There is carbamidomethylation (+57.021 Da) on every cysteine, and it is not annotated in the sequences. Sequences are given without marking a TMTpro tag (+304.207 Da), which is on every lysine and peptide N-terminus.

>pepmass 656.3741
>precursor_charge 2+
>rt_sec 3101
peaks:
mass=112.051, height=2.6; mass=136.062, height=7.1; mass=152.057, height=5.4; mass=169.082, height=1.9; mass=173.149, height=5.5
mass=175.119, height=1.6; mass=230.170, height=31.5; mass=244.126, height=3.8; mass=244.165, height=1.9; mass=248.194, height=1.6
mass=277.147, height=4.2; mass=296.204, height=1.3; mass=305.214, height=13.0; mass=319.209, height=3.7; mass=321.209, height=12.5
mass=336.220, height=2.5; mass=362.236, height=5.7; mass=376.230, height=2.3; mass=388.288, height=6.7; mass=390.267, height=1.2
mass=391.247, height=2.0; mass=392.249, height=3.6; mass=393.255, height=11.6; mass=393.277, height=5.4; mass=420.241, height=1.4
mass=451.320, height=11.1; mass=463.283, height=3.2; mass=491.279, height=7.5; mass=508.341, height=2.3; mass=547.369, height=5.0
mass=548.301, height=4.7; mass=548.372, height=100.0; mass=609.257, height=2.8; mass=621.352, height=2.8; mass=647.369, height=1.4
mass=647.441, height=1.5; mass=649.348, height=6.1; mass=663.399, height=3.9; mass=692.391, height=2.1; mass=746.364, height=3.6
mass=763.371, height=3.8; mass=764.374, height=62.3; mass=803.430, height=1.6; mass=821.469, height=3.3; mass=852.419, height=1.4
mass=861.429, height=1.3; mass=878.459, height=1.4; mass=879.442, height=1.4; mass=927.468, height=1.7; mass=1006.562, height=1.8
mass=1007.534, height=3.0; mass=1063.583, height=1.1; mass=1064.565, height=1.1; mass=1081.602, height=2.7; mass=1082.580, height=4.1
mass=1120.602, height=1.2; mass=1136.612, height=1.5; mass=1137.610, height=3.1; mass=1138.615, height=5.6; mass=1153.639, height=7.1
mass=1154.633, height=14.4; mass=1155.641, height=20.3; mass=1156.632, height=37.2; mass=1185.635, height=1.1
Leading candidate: GEGTDPK
Chance of being right: 99%
Other contenders: n/a
Modifications: only the fixed ones | Elemental formula: C44[13C]14H96N10[15N]4O19 | Calculated mass: 1310.7327 Da | Backbone bonds with an ion: 6 of 6 | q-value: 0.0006 | Species: Homo sapiens | Residues whose order the peaks leave open: none
Explained peaks: 305.214 [tag ion]; 362.236 [b1]; 451.320 [y1]; 463.283 [a2]; 491.279 [b2]; 548.301 [b3]; 548.372 [y2]; 621.352 [a4]; 647.369 [precursor-18^2]; 649.348 [b4]; 663.399 [y3]; 746.364 [b5-18]; 764.374 [b5]; 821.469 [y5]; 861.429 [b6]

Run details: Species of origin: Homo sapiens. The protease here was trypsin. Instrument: Orbitrap Exploris 480; fragmentation: HCD.